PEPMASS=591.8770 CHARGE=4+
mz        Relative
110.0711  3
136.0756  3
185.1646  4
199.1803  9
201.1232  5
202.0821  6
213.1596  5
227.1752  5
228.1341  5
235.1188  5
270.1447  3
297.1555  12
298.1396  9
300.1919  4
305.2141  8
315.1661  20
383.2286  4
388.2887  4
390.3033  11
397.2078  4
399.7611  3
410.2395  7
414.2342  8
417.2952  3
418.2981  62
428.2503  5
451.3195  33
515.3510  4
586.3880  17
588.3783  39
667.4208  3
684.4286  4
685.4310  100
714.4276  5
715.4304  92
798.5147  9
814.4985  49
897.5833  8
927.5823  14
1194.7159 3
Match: [+304.2071]-IPAEVLILNSIVLPHK[+304.2071] (confidence 99%)
Theoretical neutral mass: 2363.4801 Da | Mass error: -0.5 ppm | Bond coverage: 11 of 15 | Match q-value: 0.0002 | Protein match: Mannose-1-phosphate guanylyltransferase regulatory subunit alpha (Gmppa, Q5XIC1)
Peak labels: 451.3195 y1, 588.3783 y2, 685.4310 y3, 798.5147 y4, 399.7611 y4(2+), 897.5833 y5, 418.2981 b1, 515.3510 b2, 586.3880 b3, 715.4304 b4, 814.4985 b5, 927.5823 b6, 667.4208 y3-H2O, 1194.7159 y8-NH3, 390.3033 a1, 185.1646 internal VL-CO, 199.1803 internal LI-CO, 201.1232 internal SI, 202.0821 internal NS, 213.1596 internal VL, 227.1752 internal LI, 228.1341 internal LN, 235.1188 internal PH, 297.1555 internal LNS-H2O, 298.1396 internal PAE, 300.1919 internal SIV, 315.1661 internal LNS, 397.2078 internal PAEV, 414.2342 internal NSIV, 428.2503 internal ILNS, 110.0711 H immonium, 305.2141 whole tag

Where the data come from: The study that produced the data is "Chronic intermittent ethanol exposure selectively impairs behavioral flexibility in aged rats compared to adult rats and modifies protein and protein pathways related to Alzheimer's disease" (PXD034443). This one is from Rattus norvegicus. Experimental condition: material: hippocampus; time: young adult (8 weeks old at start); tmt mix: ethanol gavage and water gavage rats; fraction: 23. Peptides were generated by digestion with trypsin. These spectra were measured on Q Exactive HF.